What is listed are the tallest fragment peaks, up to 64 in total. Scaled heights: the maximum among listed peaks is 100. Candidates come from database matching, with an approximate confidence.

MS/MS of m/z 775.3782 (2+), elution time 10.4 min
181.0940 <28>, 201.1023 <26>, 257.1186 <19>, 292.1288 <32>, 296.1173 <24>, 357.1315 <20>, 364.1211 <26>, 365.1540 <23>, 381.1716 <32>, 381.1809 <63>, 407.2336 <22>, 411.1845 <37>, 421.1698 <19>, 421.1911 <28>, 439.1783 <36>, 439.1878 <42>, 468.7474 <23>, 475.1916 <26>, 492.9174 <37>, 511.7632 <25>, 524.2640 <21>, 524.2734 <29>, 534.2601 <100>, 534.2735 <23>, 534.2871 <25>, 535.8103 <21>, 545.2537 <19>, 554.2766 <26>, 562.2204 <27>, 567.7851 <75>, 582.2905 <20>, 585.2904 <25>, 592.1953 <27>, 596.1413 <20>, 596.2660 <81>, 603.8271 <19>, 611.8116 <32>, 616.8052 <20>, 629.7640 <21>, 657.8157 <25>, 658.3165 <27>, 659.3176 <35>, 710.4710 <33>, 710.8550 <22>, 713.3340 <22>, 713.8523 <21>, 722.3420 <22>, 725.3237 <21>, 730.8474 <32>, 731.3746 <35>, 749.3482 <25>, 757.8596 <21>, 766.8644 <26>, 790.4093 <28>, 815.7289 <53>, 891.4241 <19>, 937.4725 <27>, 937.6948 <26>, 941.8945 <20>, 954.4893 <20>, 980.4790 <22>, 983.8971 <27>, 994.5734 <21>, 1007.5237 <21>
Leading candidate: EPETLKQQSQYQA
How sure: probable
Explained intensity: 24% | From protein: Caprin-1 (Caprin1, Q60865) | Taxon: Mus musculus | Order not fixed by the main ion series: P2-L5, K6-Q8, S9-Q10, Y11-Q12
Annotation:
- 596.2660: y(5)
- 381.1809: y(3)
- 439.1783: b(4)-H2O
- 730.8474: b(12)^2
- 658.3165: b(11)-NH3^2
- 937.4725: b(8)-NH3
- 766.8644: parent-NH3^2
- 585.2904: b(10)^2
- 657.8157: b(11)-H2O^2
- 468.7474: b(8)-H2O^2
- 722.3420: b(12)-NH3^2
- 710.8550: y(12)^2
- 980.4790: y(8)
- 954.4893: b(8)

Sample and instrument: Sample origin: Mus musculus. Conditions of this sample: material: kidney; extract: endogenous peptide extract. Prep note: protease digestion skipped. Tandem mass spectra were obtained on timsTOF HT.